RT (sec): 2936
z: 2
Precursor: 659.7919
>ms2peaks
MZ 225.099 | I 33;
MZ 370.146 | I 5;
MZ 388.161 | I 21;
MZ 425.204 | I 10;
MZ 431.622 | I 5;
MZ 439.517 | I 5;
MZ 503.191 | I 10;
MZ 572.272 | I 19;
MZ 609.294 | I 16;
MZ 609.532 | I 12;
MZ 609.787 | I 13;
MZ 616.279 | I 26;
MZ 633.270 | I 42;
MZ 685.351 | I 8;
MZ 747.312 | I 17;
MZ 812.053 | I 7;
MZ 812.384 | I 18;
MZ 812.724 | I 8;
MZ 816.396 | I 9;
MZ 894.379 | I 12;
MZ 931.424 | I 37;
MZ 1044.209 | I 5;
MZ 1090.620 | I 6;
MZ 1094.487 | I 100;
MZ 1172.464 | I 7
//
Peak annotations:
- 425.204: y3 +YDK
- 572.272: y4 +F
- 685.351: y5 +I
- 816.396: y6 +M
- 931.424: y7 +D
- 1094.487: y8 +Y
- 616.279: y9^2+ +H
- 225.099: b2 +SH
- 388.161: b3 +Y
- 503.191: b4 +D
- 747.312: b6 +MI
- 894.379: b7 +F
- 1172.464: b9 +YD
- 370.146: b3-H2O
Call: SHYDMIFYDK [high, 99%]
Modified residues: none; Precursor error: -0.6 ppm; Intensity explained: 70%; Organism: Plasmodium falciparum; Peptide ends: one end was not made by the enzyme; Stretches of unproven order: Y8-D9

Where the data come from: The sample material stems from Plasmodium falciparum 3D7. Experimental condition: material: schizonts (in human erythrocytes); extract: anti-HA immunoprecipitate, SDS-PAGE gel band; fraction: gel band I. Protein digestion was performed with trypsin. Acquisition details: instrument Orbitrap Fusion Lumos, fragmentation CID.